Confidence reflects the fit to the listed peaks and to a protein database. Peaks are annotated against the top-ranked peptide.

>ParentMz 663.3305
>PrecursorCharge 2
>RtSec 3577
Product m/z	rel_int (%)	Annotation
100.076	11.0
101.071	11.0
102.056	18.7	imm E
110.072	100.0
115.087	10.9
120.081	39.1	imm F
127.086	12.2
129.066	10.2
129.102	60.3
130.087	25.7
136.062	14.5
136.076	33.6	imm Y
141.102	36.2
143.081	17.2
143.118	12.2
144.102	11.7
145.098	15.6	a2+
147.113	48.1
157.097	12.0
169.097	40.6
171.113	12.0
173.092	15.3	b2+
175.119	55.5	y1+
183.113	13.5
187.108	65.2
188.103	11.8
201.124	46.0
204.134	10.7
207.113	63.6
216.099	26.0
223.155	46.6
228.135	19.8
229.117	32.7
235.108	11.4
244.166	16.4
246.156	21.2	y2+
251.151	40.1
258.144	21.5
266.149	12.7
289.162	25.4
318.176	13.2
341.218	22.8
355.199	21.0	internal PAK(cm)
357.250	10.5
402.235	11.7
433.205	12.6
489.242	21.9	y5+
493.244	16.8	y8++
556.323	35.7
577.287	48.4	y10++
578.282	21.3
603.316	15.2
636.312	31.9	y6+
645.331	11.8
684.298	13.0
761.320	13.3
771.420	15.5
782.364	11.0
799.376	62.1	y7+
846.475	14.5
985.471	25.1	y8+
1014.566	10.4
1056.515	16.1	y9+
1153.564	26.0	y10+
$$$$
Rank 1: ATPAK(cm)YFGGEAR - moderate, 75%

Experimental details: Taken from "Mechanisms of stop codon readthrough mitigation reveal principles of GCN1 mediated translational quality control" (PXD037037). The study's record names Caenorhabditis elegans and Homo sapiens. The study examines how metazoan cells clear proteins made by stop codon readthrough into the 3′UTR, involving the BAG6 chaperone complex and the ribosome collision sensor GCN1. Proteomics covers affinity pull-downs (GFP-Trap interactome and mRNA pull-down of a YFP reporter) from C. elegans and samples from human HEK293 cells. The proteins were cleaved with trypsin. Instrument used: Q Exactive HF. Fragmentation used: HCD.